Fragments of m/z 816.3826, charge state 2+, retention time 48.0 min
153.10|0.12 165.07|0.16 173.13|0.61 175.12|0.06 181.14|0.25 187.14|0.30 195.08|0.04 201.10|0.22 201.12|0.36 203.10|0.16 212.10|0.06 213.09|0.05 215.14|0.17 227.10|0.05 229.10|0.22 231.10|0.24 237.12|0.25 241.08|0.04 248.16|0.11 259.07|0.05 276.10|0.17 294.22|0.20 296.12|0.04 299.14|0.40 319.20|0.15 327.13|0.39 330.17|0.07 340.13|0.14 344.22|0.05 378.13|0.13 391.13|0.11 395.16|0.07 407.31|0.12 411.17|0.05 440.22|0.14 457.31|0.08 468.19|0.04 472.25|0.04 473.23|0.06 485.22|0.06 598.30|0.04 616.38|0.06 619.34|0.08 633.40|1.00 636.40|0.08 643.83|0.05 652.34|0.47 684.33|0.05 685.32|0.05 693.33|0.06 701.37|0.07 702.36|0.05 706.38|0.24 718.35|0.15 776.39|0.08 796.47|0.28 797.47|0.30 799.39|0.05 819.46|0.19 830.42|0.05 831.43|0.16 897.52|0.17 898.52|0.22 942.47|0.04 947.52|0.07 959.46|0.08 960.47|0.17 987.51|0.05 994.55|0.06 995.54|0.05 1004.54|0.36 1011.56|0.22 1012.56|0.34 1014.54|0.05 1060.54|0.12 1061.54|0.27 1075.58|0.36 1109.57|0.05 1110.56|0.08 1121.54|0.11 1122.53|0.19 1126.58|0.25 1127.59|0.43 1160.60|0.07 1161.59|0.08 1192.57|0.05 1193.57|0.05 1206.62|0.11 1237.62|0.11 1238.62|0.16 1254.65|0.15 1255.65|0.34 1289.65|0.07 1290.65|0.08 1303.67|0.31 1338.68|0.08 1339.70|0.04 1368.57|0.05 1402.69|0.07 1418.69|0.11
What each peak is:
y1: 181.14
y2: 294.22
y3: 407.31
y5: 633.40
y6: 796.47
y7: 897.52
y8: 1011.56
y9: 1126.58
y10: 1254.65
b2: 231.10
b3: 378.13
y5-NH3: 616.38
y10-NH3: 1237.62
b2-H2O: 213.09
a2: 203.10
internal M(ox)QD: 391.13
y10-NH3 13C: 1238.62
Proposed peptide: TEM(ox)QDNTYPEILR(+6) (good, 90%)
Chemical formula: C62[13C]6H108N18O26S
Calculated mass: 1630.7604 Da
Precursor error: -6.0 ppm
Matched intensity: 24%
Neutral mass: 1630.751 Da

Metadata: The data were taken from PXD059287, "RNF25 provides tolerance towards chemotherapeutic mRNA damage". Organism of origin: Homo sapiens. enzyme=trypsin. MS/MS on Q Exactive Plus, fragmentation by HCD.